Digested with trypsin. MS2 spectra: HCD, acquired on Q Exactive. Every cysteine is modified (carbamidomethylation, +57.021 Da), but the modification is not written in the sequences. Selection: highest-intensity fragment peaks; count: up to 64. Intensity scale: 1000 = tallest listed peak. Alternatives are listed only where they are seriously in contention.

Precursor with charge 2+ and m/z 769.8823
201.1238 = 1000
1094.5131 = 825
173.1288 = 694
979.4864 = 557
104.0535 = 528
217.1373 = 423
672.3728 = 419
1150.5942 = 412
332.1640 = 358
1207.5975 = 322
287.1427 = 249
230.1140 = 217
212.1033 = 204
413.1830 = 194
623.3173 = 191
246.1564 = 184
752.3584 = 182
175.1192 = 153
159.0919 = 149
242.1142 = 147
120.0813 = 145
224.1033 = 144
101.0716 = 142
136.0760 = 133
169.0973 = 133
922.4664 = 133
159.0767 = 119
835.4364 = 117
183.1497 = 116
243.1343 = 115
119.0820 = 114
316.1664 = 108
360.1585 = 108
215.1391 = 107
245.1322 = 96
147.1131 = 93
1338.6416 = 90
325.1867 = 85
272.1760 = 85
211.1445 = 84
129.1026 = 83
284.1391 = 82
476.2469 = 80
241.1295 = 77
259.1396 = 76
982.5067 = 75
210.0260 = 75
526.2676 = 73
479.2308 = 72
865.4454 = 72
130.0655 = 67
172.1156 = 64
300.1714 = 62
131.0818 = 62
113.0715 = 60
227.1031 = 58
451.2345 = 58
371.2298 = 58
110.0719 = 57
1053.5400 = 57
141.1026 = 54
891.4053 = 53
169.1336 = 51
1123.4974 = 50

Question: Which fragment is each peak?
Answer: 175.1192 = y1 +R, 246.1564 = y2 +A, 476.2469 = y4 +TE, 623.3173 = y5 +F, 752.3584 = y6 +E, 865.4454 = y7 +L, 922.4664 = y8 +G, 979.4864 = y9 +G, 1094.5131 = y10 +D, 1207.5975 = y11 +I, 1338.6416 = y12 +M, 201.1238 = b2 +SL, 332.1640 = b3 +M, 173.1288 = a2, 215.1391 = LE-CO internal, 217.1373 = LM-CO internal, 243.1343 = LE internal, 245.1322 = LM internal, 360.1585 = MID internal, 104.0535 = immonium M, 120.0813 = immonium F

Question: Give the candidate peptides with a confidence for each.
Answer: SLMIDGGLEFTEAR
Probability: 99%

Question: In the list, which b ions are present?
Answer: b2 and b3.

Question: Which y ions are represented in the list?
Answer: y1, y2, y4, y5, y6, y7, y8, y9, y10, y11 and y12.

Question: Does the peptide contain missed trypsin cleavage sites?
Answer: There are none.

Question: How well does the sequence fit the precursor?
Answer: +3.5 ppm, based on a calculated m/z of 769.8796.